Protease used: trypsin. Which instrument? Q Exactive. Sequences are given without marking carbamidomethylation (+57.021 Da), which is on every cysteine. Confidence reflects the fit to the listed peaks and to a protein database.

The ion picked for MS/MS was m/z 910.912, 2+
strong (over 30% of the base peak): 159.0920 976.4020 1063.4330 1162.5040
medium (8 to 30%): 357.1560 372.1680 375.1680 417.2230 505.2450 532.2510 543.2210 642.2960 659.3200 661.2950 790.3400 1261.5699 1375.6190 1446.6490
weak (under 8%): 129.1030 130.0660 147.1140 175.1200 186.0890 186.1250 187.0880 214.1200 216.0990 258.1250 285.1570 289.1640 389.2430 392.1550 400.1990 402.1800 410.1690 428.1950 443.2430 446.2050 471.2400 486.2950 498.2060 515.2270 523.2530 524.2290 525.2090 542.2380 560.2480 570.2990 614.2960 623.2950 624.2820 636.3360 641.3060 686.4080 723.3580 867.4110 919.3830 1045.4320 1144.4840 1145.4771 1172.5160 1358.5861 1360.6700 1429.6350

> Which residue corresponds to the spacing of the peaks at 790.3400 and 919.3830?
The interval measures 129.0430 and matches glutamate (E), residue mass 129.0426.

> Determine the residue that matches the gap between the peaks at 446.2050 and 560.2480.
Gap: 114.0430 | Match: asparagine (N) | Residue mass: 114.0429

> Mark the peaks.
175.1200 -> y1+, 289.1640 -> y2+, 417.2230 -> y3+, 532.2510 -> y4+, 661.2950 -> y5+, 790.3400 -> y6+, 919.3830 -> y7+, 976.4020 -> y8+, 1063.4330 -> y9+, 1162.5040 -> y10+, 1261.5699 -> y11+, 1375.6190 -> y12+, 1446.6490 -> y13+, 375.1680 -> b3+, 446.2050 -> b4+, 560.2480 -> b5+, 659.3200 -> b6+, 400.1990 -> y3-NH3+, 515.2270 -> y4-NH3+, 1045.4320 -> y9-H2O+, 1144.4840 -> y10-H2O+, 1145.4771 -> y10-NH3+, 1358.5861 -> y12-NH3+, 1429.6350 -> y13-NH3+, 357.1560 -> b3-H2O+, 428.1950 -> b4-H2O+, 542.2380 -> b5-H2O+, 543.2210 -> b5-NH3+, 641.3060 -> b6-H2O+, 642.2960 -> b6-NH3+, 186.0890 -> int AN, 186.1250 -> int NV-CO, 214.1200 -> int NV, 258.1250 -> int WA, 285.1570 -> int ANV, 372.1680 -> int WAN, 471.2400 -> int WANV, 159.0920 -> imm. W

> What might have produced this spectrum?
STWANVVSGEEEDQNR (0.99)

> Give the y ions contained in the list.
y1, y2, y3, y4, y5, y6, y7, y8, y9, y10, y11, y12 and y13.